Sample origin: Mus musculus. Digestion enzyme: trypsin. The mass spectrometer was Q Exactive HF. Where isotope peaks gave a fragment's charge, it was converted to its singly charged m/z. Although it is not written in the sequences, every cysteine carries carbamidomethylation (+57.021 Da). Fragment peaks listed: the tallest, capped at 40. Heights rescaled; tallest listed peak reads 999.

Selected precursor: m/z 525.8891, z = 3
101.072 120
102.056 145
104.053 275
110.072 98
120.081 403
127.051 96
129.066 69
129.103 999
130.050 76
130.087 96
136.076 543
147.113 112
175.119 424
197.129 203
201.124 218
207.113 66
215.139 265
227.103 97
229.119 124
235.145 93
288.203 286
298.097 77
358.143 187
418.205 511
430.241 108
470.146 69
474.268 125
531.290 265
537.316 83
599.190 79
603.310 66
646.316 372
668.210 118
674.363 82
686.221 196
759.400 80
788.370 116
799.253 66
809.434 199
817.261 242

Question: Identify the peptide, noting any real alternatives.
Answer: HCGDESMLDIGGER, 0.99

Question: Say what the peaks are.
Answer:
418.205  y4
175.119  y1
646.316  y6
104.053  immonium M
531.290  y5
817.261  b7
686.221  b6
102.056  immonium E
668.210  b6-H2O
110.072  immonium H
759.400  y7
599.190  b5
298.097  b2
470.146  b4
799.253  b7-H2O

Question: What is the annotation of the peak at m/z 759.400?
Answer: m/z 759.400 represents y7, namely the last 7 residues (LDIGGER), charge 1+.

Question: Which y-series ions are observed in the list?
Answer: y1, y4, y5, y6 and y7.